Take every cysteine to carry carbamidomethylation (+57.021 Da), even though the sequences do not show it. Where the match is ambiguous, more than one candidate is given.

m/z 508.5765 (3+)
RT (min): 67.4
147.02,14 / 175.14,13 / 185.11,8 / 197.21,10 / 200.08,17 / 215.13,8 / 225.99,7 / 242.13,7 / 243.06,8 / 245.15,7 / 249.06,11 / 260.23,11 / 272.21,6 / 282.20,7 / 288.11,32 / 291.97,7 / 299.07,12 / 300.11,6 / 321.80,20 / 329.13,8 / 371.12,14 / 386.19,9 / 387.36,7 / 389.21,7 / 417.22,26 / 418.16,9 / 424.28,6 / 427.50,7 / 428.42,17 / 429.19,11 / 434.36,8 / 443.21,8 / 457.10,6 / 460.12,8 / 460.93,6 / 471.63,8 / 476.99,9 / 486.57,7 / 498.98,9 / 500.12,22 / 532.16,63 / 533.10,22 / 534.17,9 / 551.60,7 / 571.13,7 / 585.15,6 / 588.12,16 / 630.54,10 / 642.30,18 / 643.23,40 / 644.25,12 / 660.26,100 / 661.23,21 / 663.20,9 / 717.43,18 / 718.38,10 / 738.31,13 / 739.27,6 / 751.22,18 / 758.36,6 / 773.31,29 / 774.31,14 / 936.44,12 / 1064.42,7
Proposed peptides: {"AQEMGAYLQDELR": 0.99}
Modified residues: none; Calculated monoisotopic mass: 1522.7086 Da; Precursor error: -0.6 ppm; Cleavages seen: 10 of 12; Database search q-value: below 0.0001; Organism: Filifactor alocis; Residues the ladder does not order: A1-Q2, G5-A6
Identified fragments:
mz,ion
175.14,y1
200.08,b2
288.11,y2
329.13,b3
417.22,y3
418.16,y3 isotope
460.12,b4
500.12,b5-NH3
532.16,y4
533.10,y4 isotope
571.13,b6-NH3
588.12,b6
642.30,y5-H2O
643.23,y5-NH3
644.25,y5-NH3 isotope
660.26,y5
661.23,y5 isotope
663.20,y11^2+
751.22,b7
773.31,y6
774.31,y6 isotope
936.44,y7
1064.42,y9

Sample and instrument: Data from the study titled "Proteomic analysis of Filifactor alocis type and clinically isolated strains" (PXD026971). Sampled organism(s): Filifactor alocis. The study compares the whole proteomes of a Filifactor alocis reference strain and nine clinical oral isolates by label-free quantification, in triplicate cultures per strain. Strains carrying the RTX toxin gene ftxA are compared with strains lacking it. Sample conditions: material: cells; medium: fastidious anaerobe agar; time: 3 days; extract: tryptic digest (PreOmics iST). The protein sample was treated with trypsin for digestion. MS2 spectra: HCD, acquired on Orbitrap Fusion. Fragment masses are of low resolution, good to about 0.5 m/z.